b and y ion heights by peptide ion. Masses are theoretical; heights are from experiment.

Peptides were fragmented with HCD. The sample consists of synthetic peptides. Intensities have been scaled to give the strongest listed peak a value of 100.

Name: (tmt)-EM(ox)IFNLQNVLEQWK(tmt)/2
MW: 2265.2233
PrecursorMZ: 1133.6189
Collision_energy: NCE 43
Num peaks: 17
359.213 100 b1
376.276 79 y1
506.248 32 b2
562.355 60 y2
619.332 14 b3
690.414 29 y3
766.401 6 b4
819.456 21 y4
880.444 11 b5
932.540 18 y5
993.528 4 b6
1031.609 5 y6
1121.586 1 b7
1145.652 5 y7
1235.629 2 b8
1273.710 2 y8
1386.794 1 y9

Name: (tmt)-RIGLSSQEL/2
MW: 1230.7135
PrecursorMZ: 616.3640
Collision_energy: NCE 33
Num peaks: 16
132.102 11 y1
261.145 3 y2
335.234 3 b4 2+
378.750 7 b5 2+
386.271 9 b1
389.203 2 y3
422.266 9 b6 2+
486.295 46 b7 2+
499.355 2 b2
550.817 100 b8 2+
556.377 2 b3
669.461 4 b4
756.493 4 b5
843.525 6 b6
971.584 9 b7
1100.626 4 b8

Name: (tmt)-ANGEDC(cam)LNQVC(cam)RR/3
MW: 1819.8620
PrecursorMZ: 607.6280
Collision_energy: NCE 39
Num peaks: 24
175.119 50 y1
246.129 11 y3 2+
295.663 3 y4 2+
301.207 12 b1
331.220 3 y2
359.693 5 y5 2+
415.250 14 b2
416.714 6 y6 2+
472.272 14 b3
473.256 8 y7 2+
491.251 3 y3
553.271 100 y8 2+
590.319 3 y4
601.314 38 b4
610.785 19 y9 2+
675.306 2 y10 2+
703.817 6 y11 2+
716.341 78 b5
718.378 3 y5
760.838 11 y12 2+
823.882 19 b12 2+
876.372 33 b6
989.456 6 b7
1103.499 5 b8

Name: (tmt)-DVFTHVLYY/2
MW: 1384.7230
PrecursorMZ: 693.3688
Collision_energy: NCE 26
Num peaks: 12
345.145 6 y2
415.224 72 b5 2+
458.229 3 y3
464.758 100 b6 2+
521.300 98 b7 2+
591.334 2 b3
602.832 42 b8 2+
692.382 11 b4
694.356 1 y5
829.441 13 b5
928.509 10 b6
1041.593 3 b7